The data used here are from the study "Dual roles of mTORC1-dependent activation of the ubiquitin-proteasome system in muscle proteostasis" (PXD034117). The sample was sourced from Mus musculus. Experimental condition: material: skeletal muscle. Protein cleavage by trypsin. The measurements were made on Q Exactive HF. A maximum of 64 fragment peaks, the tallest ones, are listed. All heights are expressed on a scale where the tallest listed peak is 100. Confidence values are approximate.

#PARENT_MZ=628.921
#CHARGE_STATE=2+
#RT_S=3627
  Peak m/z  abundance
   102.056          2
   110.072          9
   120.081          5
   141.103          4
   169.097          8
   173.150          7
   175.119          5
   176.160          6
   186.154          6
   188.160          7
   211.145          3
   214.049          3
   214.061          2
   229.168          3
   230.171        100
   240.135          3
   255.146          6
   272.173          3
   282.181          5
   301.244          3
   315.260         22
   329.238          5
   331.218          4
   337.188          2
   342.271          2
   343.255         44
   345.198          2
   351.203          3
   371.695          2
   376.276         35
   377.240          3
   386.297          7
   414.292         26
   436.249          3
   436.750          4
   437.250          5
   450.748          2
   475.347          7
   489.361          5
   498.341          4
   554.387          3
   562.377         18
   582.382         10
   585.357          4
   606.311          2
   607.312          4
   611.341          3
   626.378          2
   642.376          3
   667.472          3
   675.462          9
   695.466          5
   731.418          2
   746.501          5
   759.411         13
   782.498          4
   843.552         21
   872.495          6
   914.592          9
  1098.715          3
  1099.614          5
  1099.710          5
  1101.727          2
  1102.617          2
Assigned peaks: y1 +K(tmt) (376.276) | y2 +V (475.347) | y3 +S (562.377) | y4 +L (675.462) | y5 +A (746.501) | y6 +P (843.552) | y7 +A (914.592) | b1 +(tmt)-L (343.255) | b2 +A (414.292) | b4 +PA (582.382) | b5 +L (695.466) | b6 +S (782.498) | a1 (315.260) | a2 (386.297) | a4 (554.387) | a5 (667.472) | internal AP-CO (141.103) | internal AP (169.097) | internal APA (240.135) | internal PAL (282.181) | tag ion (230.171)
Best match: (tmt)-LAPALSVK(tmt)
ID confidence: secure
Modified residues: a TMT 6/10/11-plex tag on the N-terminus and a TMT 6/10/11-plex tag on K8; Elemental formula: C53[13C]8H107N11[15N]2O14; Calculated monoisotopic mass: 1255.8270 Da; Bonds covered: 7 of 7; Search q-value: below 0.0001; Taxon: Mus musculus; Measured neutral mass: 1255.827 Da; Order taken from the database: none